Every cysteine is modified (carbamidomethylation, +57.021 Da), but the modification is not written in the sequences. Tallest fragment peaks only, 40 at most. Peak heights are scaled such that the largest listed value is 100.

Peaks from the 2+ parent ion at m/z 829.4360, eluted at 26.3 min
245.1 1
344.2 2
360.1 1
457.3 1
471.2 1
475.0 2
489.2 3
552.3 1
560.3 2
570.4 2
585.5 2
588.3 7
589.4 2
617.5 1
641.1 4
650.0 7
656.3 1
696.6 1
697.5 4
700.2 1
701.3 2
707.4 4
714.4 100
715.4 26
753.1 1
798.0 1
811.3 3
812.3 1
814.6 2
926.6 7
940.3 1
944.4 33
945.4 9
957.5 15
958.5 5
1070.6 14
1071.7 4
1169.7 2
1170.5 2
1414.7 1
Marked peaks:
ion	m/z
y6+	714.4
y8+ +KD	957.5
y9+ +I	1070.6
y11++ +EV	650.0
y12++ +D	707.4
b2+ +MI	245.1
b3+ +D	360.1
b4+ +E	489.2
b5+ +V	588.3
b6+ +I	701.3
b8+ +KD	944.4
y6-NH3+	697.5
b5-H2O+	570.4
b8-H2O+	926.6
a5+	560.3
b5+ isotope	589.4
y6+ isotope	715.4
b8+ isotope	945.4
y8+ isotope	958.5
y9+ isotope	1071.7
Possible sequences:
* MIDEVIKDPSNIQR | 99%
PTMs: none
Calculated monoisotopic mass: 1656.8505 Da
Precursor mass error: +4.2 ppm
Bonds covered: 6 of 13
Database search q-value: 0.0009
Protein's organism: Trypanosoma brucei
Neutral mass: 1656.857 Da
Order not fixed by the main ion series: M1-I2, K7-D8, P9-R14

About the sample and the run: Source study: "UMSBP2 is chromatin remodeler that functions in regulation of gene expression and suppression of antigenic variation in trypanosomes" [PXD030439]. Source species: Trypanosoma brucei. Sample conditions: material: cell lysate; treatment: affinity pull-down with TbUMSBP2 bait; extract: high-salt eluate, SDS-PAGE gel band, tryptic digest. The proteins were cleaved with trypsin. The instrument was LTQ Orbitrap, and the fragmentation method was CID. Fragment masses are of low resolution, good to about 0.5 m/z.